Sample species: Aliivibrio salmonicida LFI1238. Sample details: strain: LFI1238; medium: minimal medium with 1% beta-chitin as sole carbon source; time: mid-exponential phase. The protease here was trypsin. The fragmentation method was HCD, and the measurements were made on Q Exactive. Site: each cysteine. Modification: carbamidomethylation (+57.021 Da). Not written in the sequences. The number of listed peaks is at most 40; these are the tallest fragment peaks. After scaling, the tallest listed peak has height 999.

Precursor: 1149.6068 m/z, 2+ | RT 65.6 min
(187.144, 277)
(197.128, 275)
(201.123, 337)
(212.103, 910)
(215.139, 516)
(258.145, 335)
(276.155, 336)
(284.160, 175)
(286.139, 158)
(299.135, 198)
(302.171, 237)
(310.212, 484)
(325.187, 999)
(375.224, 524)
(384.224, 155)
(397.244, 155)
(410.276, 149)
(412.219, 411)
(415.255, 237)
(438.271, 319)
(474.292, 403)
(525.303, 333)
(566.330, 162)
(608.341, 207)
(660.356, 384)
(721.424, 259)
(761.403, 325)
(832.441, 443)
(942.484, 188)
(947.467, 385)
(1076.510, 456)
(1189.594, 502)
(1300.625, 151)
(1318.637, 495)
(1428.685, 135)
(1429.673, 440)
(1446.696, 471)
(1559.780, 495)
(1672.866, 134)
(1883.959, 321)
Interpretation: LTISPNLLQELEDATGEVVEK (99%)
PTMs: none | Precursor mass error: -0.5 ppm | Bonds covered: 15 of 20 | Source protein: Transaldolase (tal, B6ERE2) | Protein's organism: Aliivibrio salmonicida | Neutral mass: 2297.199 Da
Matched peaks: 276.16 y2 | 375.22 y3 | 474.29 y4 | 660.36 y6 | 761.40 y7 | 832.44 y8 | 947.47 y9 | 1076.51 y10 | 1189.59 y11 | 1318.64 y12 | 1446.70 y13 | 1559.78 y14 | 1672.87 y15 | 1883.96 y17 | 942.48 y17(2+) | 215.14 b2 | 415.26 b4 | 258.15 y2-H2O | 1300.63 y12-H2O | 1428.69 y13-H2O | 1429.67 y13-NH3 | 197.13 b2-H2O | 310.21 b3-H2O | 397.24 b4-H2O | 608.34 b6-H2O | 721.42 b7-H2O | 187.14 a2 | 201.12 internal IS | 212.10 internal PN | 284.16 internal TIS-H2O | 286.14 internal GEV | 299.14 internal SPN | 302.17 internal TIS | 325.19 internal PNL | 412.22 internal ISPN | 438.27 internal PNLL | 566.33 internal PNLLQ